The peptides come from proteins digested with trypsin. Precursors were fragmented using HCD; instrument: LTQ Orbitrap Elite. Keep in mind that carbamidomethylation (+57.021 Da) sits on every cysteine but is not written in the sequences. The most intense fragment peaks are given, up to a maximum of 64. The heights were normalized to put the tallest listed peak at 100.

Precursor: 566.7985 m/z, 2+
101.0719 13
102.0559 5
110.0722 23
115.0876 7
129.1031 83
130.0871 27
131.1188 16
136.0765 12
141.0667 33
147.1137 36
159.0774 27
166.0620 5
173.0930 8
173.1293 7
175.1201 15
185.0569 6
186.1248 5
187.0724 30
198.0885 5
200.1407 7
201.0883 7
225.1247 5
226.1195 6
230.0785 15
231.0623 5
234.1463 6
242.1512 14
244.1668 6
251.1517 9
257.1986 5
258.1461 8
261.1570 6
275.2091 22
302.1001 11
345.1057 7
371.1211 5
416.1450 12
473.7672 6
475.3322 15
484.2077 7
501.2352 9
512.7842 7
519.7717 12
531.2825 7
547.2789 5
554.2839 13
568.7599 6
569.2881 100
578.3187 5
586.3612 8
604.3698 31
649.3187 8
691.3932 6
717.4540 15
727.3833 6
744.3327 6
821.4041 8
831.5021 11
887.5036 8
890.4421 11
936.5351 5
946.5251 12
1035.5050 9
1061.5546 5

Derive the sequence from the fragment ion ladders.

Precursor record: m/z 566.7985 | charge 2+ | neutral mass 1131.582 Da.

For the y series, read from the C-terminus and start from water plus a proton (19.018):
y1 147.1137: +128.0959 = K
y2 275.2091: +128.0954 = K
y 604.3698: +329.1607 = an unread stretch
y 717.4540: +113.0842 = L/I
y 831.5021: +114.0481 = N
y 946.5251: +115.0230 = D
y 1061.5546: +115.0295 = D
From the last y ion up to MH+: 71.04 = A

b ladder as read from the N-terminus, with a proton (1.007) as the base:
b 187.0724: +186.0651 = maybe W, or A + D, or E + G; order not shown
b 302.1001: +115.0277 = D
b 416.1450: +114.0449 = N

Result: ADDNL[329.1607 Da]KK, incomplete where a mass is shown. Leu and Ile weigh the same, so both are written L.

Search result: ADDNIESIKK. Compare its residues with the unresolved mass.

329.1607 Da is ESI, whose residues add up to 329.159.
The peptide's calculated mass is 1131.577 Da.

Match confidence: firm, 99%
Marked peaks: imm(E) 102.0559 | y(1)-H2O 129.1031 | y(1)-NH3 130.0871 | y(1) 147.1137 | a(2) 159.0774 | b(2) 187.0724 | y(2)-H2O 257.1986 | y(2) 275.2091 | b(3) 302.1001 | int(DDN) 345.1057 | b(4) 416.1450 | y(8) 2+ 473.7672 | y(9) 2+ 531.2825 | y(5)-H2O 586.3612 | y(5) 604.3698 | y(6) 717.4540 | y(7) 831.5021 | y(8) 946.5251 | y(9) 1061.5546